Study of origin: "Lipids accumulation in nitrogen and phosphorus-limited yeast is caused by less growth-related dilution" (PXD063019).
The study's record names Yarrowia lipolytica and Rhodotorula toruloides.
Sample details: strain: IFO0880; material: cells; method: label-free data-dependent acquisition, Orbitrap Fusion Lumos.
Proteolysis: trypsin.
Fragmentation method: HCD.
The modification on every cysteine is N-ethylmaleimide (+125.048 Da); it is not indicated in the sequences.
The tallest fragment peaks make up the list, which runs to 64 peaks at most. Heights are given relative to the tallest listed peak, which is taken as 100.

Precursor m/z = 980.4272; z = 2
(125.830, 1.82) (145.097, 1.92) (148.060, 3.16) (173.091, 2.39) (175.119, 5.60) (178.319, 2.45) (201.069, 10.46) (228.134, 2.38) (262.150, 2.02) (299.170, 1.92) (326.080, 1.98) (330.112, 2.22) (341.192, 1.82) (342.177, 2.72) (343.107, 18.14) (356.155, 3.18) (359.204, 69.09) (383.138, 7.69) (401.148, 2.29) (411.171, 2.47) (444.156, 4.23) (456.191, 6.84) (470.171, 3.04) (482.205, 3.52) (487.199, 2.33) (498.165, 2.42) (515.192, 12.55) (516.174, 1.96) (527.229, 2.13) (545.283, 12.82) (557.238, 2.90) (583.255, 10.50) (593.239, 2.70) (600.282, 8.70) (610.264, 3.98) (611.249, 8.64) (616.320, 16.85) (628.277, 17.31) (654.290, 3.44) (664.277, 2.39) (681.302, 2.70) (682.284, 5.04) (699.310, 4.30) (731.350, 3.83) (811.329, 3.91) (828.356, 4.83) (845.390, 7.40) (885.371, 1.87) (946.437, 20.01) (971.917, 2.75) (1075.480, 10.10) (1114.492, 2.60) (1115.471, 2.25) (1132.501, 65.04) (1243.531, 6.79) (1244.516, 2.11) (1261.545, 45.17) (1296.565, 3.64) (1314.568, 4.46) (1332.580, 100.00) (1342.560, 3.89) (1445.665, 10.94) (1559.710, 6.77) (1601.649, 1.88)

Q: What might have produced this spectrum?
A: ATCNIAEGETNDAWPSR (99%)

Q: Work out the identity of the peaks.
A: 145.097: a2; 173.091: b2; 175.119: y1; 228.134: internal-NI; 262.150: y2; 299.170: internal-NIA; 330.112: internal-TC; 341.192: y3-H2O; 342.177: y3-NH3; 343.107: internal-CN; 359.204: y3; 383.138: b3-H2O; 401.148: b3; 444.156: internal-TCN; 456.191: internal-CNI; 487.199: a4; 498.165: b4-NH3; 515.192: b4; 527.229: internal-CNIA; 545.283: y4; 557.238: internal-TCNI; 600.282: a5; 610.264: b5-H2O; 611.249: b5-NH3; 616.320: y5; 628.277: b5; 681.302: b6-H2O; 682.284: b6-NH3; 699.310: b6; 731.350: y6; 811.329: b7-NH3; 828.356: b7; 845.390: y7; 885.371: b8; 946.437: y8; 971.917: prec-NH3^2; 1075.480: y9; 1114.492: y10-H2O; 1115.471: b10; 1132.501: y10; 1243.531: y11-H2O; 1244.516: y11-NH3; 1261.545: y11; 1314.568: y12-H2O; 1332.580: y12; 1445.665: y13; 1559.710: y14; 1601.649: b14